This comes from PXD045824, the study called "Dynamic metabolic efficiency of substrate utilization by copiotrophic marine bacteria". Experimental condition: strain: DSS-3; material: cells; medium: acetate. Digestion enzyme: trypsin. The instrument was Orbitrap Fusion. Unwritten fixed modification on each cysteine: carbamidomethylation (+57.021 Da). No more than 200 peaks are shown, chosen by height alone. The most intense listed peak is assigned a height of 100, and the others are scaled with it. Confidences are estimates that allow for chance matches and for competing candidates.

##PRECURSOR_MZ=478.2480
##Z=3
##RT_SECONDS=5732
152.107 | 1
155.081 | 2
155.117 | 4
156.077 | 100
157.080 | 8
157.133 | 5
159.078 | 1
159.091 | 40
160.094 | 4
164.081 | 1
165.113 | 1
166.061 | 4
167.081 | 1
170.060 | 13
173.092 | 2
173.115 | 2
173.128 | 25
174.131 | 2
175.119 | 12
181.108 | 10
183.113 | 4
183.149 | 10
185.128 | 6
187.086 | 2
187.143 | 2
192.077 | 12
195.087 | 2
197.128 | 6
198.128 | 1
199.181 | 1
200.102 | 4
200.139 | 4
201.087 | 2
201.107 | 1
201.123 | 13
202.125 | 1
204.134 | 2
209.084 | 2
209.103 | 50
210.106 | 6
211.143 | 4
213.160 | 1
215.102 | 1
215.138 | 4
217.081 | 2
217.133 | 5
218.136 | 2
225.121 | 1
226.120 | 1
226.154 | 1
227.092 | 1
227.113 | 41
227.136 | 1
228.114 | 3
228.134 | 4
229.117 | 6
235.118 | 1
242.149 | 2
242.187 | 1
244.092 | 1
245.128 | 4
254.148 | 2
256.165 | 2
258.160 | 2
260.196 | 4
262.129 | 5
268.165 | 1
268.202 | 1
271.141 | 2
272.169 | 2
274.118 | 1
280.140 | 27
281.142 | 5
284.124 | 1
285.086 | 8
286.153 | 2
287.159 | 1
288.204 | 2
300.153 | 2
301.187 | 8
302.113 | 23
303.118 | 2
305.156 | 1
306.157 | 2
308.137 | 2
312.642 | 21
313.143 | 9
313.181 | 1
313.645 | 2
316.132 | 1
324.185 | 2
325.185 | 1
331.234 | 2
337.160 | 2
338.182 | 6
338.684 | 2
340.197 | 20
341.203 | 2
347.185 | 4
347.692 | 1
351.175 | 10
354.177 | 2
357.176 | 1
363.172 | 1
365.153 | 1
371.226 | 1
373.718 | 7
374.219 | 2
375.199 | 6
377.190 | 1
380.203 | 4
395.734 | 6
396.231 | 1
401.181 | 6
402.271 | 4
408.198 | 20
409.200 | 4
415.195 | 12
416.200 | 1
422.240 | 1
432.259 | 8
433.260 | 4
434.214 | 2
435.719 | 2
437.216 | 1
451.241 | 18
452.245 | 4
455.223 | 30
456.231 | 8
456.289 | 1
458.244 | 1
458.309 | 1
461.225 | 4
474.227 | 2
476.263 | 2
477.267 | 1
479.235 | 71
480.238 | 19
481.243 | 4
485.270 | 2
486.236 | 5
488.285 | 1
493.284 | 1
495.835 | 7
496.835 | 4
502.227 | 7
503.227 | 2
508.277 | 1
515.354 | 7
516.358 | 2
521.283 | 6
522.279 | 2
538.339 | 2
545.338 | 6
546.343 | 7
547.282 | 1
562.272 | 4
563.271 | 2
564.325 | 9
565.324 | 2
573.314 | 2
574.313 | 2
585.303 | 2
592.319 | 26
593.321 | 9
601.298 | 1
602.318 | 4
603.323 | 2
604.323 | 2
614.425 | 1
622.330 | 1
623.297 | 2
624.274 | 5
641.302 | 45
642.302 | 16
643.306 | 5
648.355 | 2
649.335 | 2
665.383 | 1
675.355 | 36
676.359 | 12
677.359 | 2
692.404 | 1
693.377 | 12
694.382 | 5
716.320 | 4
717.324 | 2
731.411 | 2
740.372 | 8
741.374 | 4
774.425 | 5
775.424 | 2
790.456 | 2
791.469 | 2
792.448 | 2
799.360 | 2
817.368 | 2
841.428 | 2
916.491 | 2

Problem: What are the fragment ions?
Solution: 156.077: y1, 227.113: y2, 340.197: y3, 455.223: y4, 641.302: y5, 740.372: y6, 209.103: b2, 280.140: b3, 351.175: b4, 408.198: b5, 592.319: b7, 347.185: b8²⁺, 437.216: y4-H2O, 623.297: y5-H2O, 262.129: b3-H2O, 461.225: b6-H2O, 675.355: b8-H2O, 338.182: b8-H2O²⁺, 774.425: b9-H2O, 181.108: a2, 380.203: a5, 564.325: a7, 157.133: internal AL-CO, 173.128: internal TV-CO, 183.113: internal TV-H2O, 185.128: internal AL, 187.143: internal LT-CO, 197.128: internal LT-H2O, 200.102: internal AAG, 201.123: internal TV, 215.138: internal LT, 229.117: internal DL, 242.149: internal GAL, 258.160: internal VW-CO, 271.141: internal AAGA, 274.118: internal WD-CO, 286.153: internal VW, 300.153: internal DLA, 302.113: internal WD, 337.160: internal HAAG, 401.181: internal VWD, 415.195: internal WDL, 486.236: internal WDLA, 502.227: internal TVWD, 159.091: immonium W, 157.080: y1 13C, 160.094: immonium W 13C, 174.131: internal TV-CO 13C, 201.107: internal AAG 13C, 202.125: internal TV 13C, 210.106: b2 13C, 228.114: y2 13C, 281.142: b3 13C, 303.118: internal WD 13C, 338.684: b8-H2O²⁺ 13C, 341.203: y3 13C, 409.200: b5 13C, 416.200: internal WDL 13C, 456.231: y4 13C, 503.227: internal TVWD 13C, 565.324: a7 13C, 593.321: b7 13C, 642.302: y5 13C, 643.306: y5 13C2, 676.359: b8-H2O 13C, 677.359: b8-H2O 13C2, 741.374: y6 13C, 775.424: b9-H2O 13C

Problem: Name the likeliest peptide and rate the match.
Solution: AHAAGALTVWDLAH, probability 0.99

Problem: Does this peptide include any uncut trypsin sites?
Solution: None were missed.

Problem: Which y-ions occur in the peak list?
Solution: y1, y2, y3, y4, y5 and y6.

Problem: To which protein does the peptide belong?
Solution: Kynureninase (kynU, Q5LPM4, Ruegeria pomeroyi), residues 178 to 191.

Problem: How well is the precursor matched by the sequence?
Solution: Theoretical m/z 478.2492; mass error -2.6 ppm.